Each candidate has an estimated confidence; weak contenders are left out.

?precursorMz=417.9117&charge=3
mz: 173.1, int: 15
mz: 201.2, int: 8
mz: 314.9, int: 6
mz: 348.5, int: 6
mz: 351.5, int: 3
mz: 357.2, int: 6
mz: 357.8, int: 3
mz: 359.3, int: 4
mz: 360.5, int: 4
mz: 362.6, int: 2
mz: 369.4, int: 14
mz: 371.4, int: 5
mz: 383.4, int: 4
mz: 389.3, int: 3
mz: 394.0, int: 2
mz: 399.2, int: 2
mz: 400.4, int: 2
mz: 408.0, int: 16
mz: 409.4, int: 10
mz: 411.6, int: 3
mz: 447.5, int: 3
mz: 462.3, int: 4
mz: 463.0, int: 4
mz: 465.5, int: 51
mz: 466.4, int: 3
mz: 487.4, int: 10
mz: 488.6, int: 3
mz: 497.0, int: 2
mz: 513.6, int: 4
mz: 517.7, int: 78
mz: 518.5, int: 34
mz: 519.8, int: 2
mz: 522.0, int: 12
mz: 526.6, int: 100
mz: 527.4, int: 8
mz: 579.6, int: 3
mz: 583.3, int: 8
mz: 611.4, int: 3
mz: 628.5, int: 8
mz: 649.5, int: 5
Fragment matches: a2 at 173.1, b2 at 201.2, y3 at 359.3, y6++ at 394.0, b7++ at 447.5, y4 at 487.4, y4 13C at 488.6, y8++ at 526.6
Rank 1: SLQHWIQVLK
Est. probability: 99%
Molecular formula: C59H94N16O14
Precursor mass error: -0.2 ppm
Share of listed intensity explained: 31%
Stretches of unproven order: S1-L2, Q3-H4, W5-I6, V8-K10

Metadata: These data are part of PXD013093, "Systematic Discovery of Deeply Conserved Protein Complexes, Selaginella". The biological material was derived from Selaginella moellendorffii. Experimental condition: run type: fraction series; material: green tissue; extract: native protein extract, size exclusion chromatography; fraction: SEC fraction 20. The peptides come from proteins digested with trypsin. The mass spectrometer used for acquisition was Orbitrap Fusion Lumos. Fragment m/z values are accurate only to about 0.5.